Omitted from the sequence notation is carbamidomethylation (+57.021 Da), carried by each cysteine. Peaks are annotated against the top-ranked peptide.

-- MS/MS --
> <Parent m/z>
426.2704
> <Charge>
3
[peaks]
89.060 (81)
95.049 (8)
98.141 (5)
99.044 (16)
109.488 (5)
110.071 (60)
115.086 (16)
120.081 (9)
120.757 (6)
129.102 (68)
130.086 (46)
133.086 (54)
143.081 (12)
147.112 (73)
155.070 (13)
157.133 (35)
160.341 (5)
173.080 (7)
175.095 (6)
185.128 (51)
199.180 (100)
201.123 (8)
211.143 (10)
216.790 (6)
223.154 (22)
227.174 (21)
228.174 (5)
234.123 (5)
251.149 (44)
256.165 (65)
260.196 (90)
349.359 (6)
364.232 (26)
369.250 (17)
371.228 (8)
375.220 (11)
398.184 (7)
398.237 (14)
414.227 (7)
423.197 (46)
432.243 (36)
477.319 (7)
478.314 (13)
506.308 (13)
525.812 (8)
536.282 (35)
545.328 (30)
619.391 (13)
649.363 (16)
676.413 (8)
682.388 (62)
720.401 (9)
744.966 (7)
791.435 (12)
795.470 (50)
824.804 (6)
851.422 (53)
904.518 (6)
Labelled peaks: y1 +K (147.112); y2 +L (260.196); y3 +N[+0.9840] (375.220); y4 +G (432.243); y5 +L (545.328); y6 +H (682.388); y7 +L (795.470); y7^2+ (398.237); y10^2+ +AAI (525.812); b2 +IL (227.174); b4 +AA (369.250); y1-H2O (129.102); y1-NH3 (130.086); a2 (199.180); int AA-CO (115.086); int AA (143.081); int LA-CO (157.133); int LA (185.128); int LH-CO (223.154); int LH (251.149); int LAA (256.165); int ILH (364.232); int HLGN[+0.9840] (423.197); int ILHL (477.319); H immonium (110.071)
Assignment: ILAAILHLGN[+0.9840]LK
Match confidence: high
Modified residues: deamidation on N10
Formula: C60H105N15O15
Calculated mass: 1275.7915 Da
Intensity explained: 68%
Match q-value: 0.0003
Taxon: Rattus norvegicus
Neutral mass: 1275.789 Da

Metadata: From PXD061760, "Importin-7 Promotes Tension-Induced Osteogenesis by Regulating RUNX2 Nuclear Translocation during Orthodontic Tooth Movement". Sample from Rattus norvegicus. Proteins were cut into peptides with trypsin. The data come from Q Exactive. Peaks come from MaxQuant's processed lists, in which most multiply charged fragments are given as 1+.